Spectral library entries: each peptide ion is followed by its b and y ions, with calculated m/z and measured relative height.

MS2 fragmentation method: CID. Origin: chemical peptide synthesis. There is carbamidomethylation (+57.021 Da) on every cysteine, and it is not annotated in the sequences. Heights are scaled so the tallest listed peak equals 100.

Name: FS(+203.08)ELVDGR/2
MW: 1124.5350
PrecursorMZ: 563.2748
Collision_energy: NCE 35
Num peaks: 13
175.119 1 y1
232.140 100 y2
344.685 10 y6^2+
347.167 97 y3
438.187 23 b2
446.236 87 y4
489.741 2 y7^2+
559.320 7 y5
680.314 11 b4
688.362 95 y6
779.382 5 b5
894.409 41 b6
978.474 2 y7

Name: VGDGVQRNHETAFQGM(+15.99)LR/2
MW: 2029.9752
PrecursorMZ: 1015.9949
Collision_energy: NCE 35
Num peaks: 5
872.397 9 b16^2+
880.436 100 y15^2+
939.472 9 y8
963.476 14 b9
1092.518 9 b10

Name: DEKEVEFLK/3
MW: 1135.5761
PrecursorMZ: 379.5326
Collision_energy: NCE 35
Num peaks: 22
130.602 19 y2^2+
147.113 20 y1
187.090 5 b3^2+
204.136 12 y3^2+
245.077 29 b2
251.611 14 b4^2+
260.197 15 y2
268.658 5 y4^2+
301.145 10 b5^2+
318.192 15 y5^2+
365.666 58 b6^2+
373.172 100 b3
407.265 93 y3
439.201 22 b7^2+
446.761 76 y7^2+
495.743 19 b8^2+
502.214 34 b4
511.282 49 y8^2+
536.308 49 y4
601.283 24 b5
635.376 3 y5
730.325 5 b6

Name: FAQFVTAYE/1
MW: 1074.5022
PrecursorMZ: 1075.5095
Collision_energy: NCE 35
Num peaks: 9
347.171 3 b3
494.240 1 b4
582.277 4 y5
593.308 11 b5
694.356 11 b6
729.345 8 y6
765.393 51 b7
857.404 4 y7
928.456 100 b8

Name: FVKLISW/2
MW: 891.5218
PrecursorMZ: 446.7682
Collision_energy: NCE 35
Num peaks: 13
205.097 23 y1
244.665 1 b4^2+
247.144 30 b2
292.129 49 y2
373.234 1 y6^2+
375.239 2 b3
405.213 3 y3
488.323 5 b4
518.297 4 y4
601.407 45 b5
646.392 100 y5
688.439 42 b6
745.461 4 y6